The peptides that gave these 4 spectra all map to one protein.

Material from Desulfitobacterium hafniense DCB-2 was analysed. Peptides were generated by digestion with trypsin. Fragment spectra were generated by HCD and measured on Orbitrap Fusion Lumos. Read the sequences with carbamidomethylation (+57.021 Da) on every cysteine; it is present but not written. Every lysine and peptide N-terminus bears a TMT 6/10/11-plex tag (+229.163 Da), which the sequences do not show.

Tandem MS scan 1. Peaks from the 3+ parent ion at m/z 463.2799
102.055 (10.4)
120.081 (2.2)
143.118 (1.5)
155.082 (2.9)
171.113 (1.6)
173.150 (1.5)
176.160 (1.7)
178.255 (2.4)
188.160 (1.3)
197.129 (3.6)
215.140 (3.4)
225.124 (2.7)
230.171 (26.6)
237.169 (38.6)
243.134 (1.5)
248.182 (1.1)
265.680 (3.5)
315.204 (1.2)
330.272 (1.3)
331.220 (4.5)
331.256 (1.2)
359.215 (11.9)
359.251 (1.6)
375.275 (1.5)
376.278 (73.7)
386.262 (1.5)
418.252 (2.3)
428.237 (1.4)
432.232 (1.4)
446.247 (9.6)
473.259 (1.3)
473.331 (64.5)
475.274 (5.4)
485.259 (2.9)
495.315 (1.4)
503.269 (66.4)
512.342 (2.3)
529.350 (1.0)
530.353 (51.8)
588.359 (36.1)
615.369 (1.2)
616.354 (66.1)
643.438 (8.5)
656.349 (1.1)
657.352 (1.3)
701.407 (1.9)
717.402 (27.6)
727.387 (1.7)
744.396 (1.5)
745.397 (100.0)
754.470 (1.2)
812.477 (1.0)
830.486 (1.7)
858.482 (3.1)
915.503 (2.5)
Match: ESGLELGPK
Confidence in the match: 0.99
Peak identities: E immonium (102.055); internal GL-CO (143.118); internal GP (155.082); internal GL (171.113); internal LE-CO (215.140); internal LE-H2O (225.124); cleaved tag (230.171); y2^2+ (237.169); internal LE (243.134); y3^2+ (265.680); a1 (331.220); b1 (359.215); y1-NH3 (359.251); y1 (376.278); a2 (418.252); b2-H2O (428.237); b2 (446.247); y2 (473.331); a3 (475.274); b3-H2O (485.259); b3 (503.269); y3-H2O (512.342); y3 (530.353); a4 (588.359); b4 (616.354); y4 (643.438); a5 (717.402); b5-H2O (727.387); b5 (745.397); y5-H2O (754.470); a6 (830.486); b6 (858.482); b7 (915.503)

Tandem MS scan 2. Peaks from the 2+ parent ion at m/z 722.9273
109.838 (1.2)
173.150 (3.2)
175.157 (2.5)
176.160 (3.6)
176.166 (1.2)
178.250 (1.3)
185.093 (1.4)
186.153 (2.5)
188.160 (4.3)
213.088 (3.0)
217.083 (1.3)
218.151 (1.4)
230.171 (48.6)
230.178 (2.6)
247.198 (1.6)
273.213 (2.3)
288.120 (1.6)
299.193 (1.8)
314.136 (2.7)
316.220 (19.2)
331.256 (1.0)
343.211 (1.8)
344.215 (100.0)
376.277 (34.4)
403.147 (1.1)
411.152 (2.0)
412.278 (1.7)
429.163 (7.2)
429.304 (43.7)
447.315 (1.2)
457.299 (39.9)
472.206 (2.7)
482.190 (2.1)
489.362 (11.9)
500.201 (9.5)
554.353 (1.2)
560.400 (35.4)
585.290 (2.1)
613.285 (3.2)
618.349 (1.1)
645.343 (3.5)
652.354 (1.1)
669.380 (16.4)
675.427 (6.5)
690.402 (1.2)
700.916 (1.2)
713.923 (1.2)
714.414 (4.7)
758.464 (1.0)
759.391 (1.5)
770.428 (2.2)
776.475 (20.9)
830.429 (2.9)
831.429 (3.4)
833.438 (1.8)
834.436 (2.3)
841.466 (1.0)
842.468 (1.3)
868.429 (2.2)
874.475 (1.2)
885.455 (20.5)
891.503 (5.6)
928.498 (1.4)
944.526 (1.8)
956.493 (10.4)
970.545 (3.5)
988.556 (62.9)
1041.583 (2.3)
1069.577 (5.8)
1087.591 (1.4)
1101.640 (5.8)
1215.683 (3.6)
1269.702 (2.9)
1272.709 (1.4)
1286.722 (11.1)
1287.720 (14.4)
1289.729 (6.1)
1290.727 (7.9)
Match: NIPDTDAIK
Confidence in the match: 0.99
Peak identities: internal PD-CO (185.093); internal PD (213.088); internal DT (217.083); cleaved tag (230.171); internal TDA (288.120); internal PDT (314.136); a1 (316.220); b1 (344.215); y1 (376.277); internal DTDA (403.147); internal PDTD (429.163); a2 (429.304); b2 (457.299); y2 (489.362); internal PDTDA (500.201); b3 (554.353); y3 (560.400); internal PDTDAI (613.285); b4-NH3 (652.354); b4 (669.380); y4 (675.427); p-H2O^2+ (713.923); p-NH3^2+ (714.414); y5-H2O (758.464); b5 (770.428); y5 (776.475); b6-NH3 (868.429); y6-NH3 (874.475); b6 (885.455); y6 (891.503); a7 (928.498); b7 (956.493); y7-H2O (970.545); y7 (988.556); a8 (1041.583); b8 (1069.577); y8 (1101.640)

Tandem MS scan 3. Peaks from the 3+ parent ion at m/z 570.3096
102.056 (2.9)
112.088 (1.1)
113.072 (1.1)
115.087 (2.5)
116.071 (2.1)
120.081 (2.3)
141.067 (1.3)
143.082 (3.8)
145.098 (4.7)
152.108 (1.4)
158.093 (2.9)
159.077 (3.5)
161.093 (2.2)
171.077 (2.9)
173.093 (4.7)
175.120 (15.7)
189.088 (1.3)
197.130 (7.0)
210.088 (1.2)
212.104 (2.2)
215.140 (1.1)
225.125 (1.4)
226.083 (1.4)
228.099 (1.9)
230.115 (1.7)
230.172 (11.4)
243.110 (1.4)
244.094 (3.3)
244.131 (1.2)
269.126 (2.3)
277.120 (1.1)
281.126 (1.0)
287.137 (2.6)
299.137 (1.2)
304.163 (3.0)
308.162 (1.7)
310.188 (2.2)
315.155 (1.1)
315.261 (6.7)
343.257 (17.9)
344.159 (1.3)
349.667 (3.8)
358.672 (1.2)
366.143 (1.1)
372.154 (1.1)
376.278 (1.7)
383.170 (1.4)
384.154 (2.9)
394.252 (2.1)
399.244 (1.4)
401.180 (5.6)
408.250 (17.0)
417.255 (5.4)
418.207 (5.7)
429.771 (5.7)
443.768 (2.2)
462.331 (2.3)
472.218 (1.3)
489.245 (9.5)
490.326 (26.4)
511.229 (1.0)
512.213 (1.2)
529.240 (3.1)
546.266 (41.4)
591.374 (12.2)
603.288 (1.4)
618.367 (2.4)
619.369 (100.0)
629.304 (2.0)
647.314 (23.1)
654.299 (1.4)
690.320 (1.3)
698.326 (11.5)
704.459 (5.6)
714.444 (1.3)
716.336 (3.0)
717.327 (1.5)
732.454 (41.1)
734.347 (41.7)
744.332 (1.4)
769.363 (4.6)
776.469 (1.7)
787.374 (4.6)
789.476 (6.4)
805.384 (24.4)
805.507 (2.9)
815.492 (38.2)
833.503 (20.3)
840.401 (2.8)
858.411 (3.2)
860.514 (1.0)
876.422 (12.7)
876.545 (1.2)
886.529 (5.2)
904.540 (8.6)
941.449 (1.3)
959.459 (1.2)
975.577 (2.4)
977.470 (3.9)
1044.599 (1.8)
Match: IFELTAASTGANER
Confidence in the match: 0.99
Peak identities: E immonium (102.056); R-NH3 immonium (112.088); internal AA-CO (115.087); F immonium (120.081); internal AS-H2O (141.067); internal AA (143.082); internal TA-CO (145.098); y1-NH3 (158.093); internal AS (159.077); internal ST-CO (161.093); internal ST-H2O (171.077); internal TA (173.093); y1 (175.120); internal ST (189.088); internal LT-H2O (197.130); internal AAS-H2O (212.104); internal LT (215.140); internal NE-H2O (226.083); internal AAS (230.115); cleaved tag (230.172); internal GAN (243.110); internal NE (244.094); internal TAA (244.131); internal FE (277.120); y2-NH3 (287.137); y2 (304.163); y6-H2O^2+ (315.155); a1 (315.261); b1 (343.257); internal TGAN (344.159); y7-H2O^2+ (358.672); internal GANE (372.154); y3-NH3 (401.180); y3 (418.207); a2 (462.331); y4-NH3 (472.218); y4 (489.245); b2 (490.326); y5-NH3 (529.240); y5 (546.266); a3 (591.374); b3 (619.369); y6-H2O (629.304); y6 (647.314); a4 (704.459); b4-H2O (714.444); y7-H2O (716.336); y7-NH3 (717.327); b4 (732.454); y7 (734.347); y8-H2O (787.374); y8 (805.384); a5 (805.507); b5-H2O (815.492); b5 (833.503); y9-H2O (858.411); y9 (876.422); a6 (876.545); b6-H2O (886.529); b6 (904.540); y10-H2O (959.459); b7 (975.577); y10 (977.470); b8-H2O (1044.599)

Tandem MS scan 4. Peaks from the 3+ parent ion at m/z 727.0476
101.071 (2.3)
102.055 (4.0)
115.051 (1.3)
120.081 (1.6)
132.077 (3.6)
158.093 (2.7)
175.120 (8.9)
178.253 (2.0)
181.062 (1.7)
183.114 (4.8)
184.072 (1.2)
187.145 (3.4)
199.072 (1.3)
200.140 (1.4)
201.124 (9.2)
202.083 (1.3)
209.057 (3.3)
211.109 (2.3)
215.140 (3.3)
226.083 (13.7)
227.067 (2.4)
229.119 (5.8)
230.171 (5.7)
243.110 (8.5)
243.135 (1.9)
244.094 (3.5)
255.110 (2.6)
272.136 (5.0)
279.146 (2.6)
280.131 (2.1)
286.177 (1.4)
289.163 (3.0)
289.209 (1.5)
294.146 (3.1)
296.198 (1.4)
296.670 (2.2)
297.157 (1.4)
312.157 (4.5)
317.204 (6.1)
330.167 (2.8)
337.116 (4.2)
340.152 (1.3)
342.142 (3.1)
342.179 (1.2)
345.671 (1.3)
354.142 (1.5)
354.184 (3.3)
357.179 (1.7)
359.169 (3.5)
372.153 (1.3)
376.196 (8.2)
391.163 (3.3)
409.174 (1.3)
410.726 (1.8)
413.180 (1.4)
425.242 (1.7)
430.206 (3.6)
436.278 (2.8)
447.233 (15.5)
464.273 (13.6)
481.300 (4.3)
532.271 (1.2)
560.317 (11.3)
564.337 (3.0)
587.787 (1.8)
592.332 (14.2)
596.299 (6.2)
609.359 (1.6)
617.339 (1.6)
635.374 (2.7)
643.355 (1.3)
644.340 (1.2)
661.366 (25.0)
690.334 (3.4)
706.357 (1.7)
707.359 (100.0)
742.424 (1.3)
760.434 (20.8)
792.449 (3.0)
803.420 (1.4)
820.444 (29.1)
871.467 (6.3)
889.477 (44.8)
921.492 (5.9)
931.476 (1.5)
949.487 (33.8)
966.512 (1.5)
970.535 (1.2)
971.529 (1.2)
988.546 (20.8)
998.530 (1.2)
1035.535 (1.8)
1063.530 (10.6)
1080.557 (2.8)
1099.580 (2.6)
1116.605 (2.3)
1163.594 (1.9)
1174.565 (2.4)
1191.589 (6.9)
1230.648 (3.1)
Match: SFQDLENQVEVTLASNR
Confidence in the match: 0.99
Peak identities: Q immonium (101.071); E immonium (102.055); F immonium (120.081); y1-NH3 (158.093); y1 (175.120); internal VT-H2O (183.114); internal SN-H2O (184.072); internal TL-CO (187.145); internal VT (201.124); internal SN (202.083); internal TL (215.140); internal DL (229.119); cleaved tag (230.171); internal NQ (243.110); internal LE (243.135); internal QD (244.094); y2-NH3 (272.136); internal TLA (286.177); y2 (289.163); a1 (289.209); internal EVT-H2O (312.157); b1 (317.204); internal EVT (330.167); internal NQV (342.179); internal ENQ-H2O (354.142); internal QDL (357.179); y3-NH3 (359.169); internal ENQ (372.153); y3 (376.196); internal FQD (391.163); y4-NH3 (430.206); a2 (436.278); y4 (447.233); b2 (464.273); y5 (560.317); a3 (564.337); b3 (592.332); y6-H2O (643.355); y6-NH3 (644.340); y6 (661.366); b4-NH3 (690.334); b4 (707.359); y7-H2O (742.424); y7 (760.434); a5 (792.449); b5-NH3 (803.420); b5 (820.444); y8-H2O (871.467); y8 (889.477); a6 (921.492); b6-H2O (931.476); b6 (949.487); y9-H2O (970.535); y9-NH3 (971.529); y9 (988.546); a7 (1035.535); b7 (1063.530); y10-NH3 (1099.580); y10 (1116.605); a8 (1163.594); b8-NH3 (1174.565); b8 (1191.589); y11 (1230.648)

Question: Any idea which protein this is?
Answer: FAD-dependent pyridine nucleotide-disulphide oxidoreductase (Dhaf_1505, B8FP32).

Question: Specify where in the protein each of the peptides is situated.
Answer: NIPDTDAIK (135-143), SFQDLENQVEVTLASNR (217-233), ESGLELGPK (255-263), IFELTAASTGANER (334-347).

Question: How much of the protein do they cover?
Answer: 8% of the sequence (49 out of 581 residues).